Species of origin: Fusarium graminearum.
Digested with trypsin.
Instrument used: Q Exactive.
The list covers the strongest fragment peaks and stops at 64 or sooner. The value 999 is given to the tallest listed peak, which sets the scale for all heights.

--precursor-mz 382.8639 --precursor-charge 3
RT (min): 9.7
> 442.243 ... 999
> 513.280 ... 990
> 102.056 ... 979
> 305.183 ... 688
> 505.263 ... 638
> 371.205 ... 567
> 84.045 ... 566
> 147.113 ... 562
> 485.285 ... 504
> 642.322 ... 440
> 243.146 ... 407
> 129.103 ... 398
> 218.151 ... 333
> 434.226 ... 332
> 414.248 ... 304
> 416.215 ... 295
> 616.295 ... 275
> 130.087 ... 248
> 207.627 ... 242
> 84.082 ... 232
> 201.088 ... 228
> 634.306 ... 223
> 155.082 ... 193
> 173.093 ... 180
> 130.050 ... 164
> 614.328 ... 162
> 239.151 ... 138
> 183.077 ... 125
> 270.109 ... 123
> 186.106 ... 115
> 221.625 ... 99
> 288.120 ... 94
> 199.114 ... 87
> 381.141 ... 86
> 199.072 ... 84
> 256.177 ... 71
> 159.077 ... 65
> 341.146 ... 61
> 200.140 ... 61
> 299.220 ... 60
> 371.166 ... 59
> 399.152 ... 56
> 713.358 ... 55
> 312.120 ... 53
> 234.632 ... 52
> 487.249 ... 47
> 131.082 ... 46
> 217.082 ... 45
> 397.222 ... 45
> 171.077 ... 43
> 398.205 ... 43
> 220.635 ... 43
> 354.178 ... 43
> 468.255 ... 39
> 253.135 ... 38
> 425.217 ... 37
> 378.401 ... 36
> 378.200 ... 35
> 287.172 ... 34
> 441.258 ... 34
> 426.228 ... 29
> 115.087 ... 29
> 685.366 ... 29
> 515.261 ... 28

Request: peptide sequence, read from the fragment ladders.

Precursor m/z 382.8639, charge 3+, neutral mass 1145.570 Da.

The y ladder begins at 19.018 (water plus a proton) and is read from the C-terminus:
y1 147.113: +128.095 = K
y2 218.151: +71.038 = A
y3 305.183: +87.032 = S
y4 434.226: +129.043 = E
y5 505.263: +71.037 = A
y6 634.306: +129.043 = E
Spacing between the final y ion and MH+: 512.27 = a gap of unknown composition

b series from the N-terminal end, starting value H+ (1.007):
b2 256.177: +255.170 = possibly R + V (order not shown)
b3 371.205: +115.028 = D
b4 442.243: +71.038 = A
b5 513.280: +71.037 = A
b6 642.322: +129.042 = E
b7 713.358: +71.036 = A

The steps fix <gap 255.170>DAAEAESAK, where a mass stands for residues that they leave open.

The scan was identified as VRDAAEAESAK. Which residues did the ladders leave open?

255.170 Da is VR, whose residues add up to 255.170.
Total: 1145.568 Da calculated, 1145.570 Da from the precursor.

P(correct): 99%
Identified fragments:
ion	m/z
imm. E-H2O	84.045
imm. K-NH3	84.082
imm. E	102.056
y1-H2O+	129.103
y1-NH3+	130.087
internal SA-CO	131.082
y1+	147.113
internal SA	159.077
internal AE-CO	173.093
internal AE-H2O	183.077
b3++	186.106
internal ES-H2O	199.072
y2-H2O+	200.140
internal AE	201.088
internal ES	217.082
y2+	218.151
b4++	221.625
b2-NH3+	239.151
y5++	253.135
b2+	256.177
internal AES-H2O	270.109
y3-H2O+	287.172
internal AES	288.120
y3+	305.183
b3-NH3+	354.178
b3+	371.205
a4+	414.248
y4-H2O+	416.215
b4-NH3+	425.217
y4+	434.226
b4+	442.243
a5+	485.285
y5-H2O+	487.249
y5+	505.263
b5+	513.280
a6+	614.328
y6-H2O+	616.295
y6+	634.306
b6+	642.322
a7+	685.366
b7+	713.358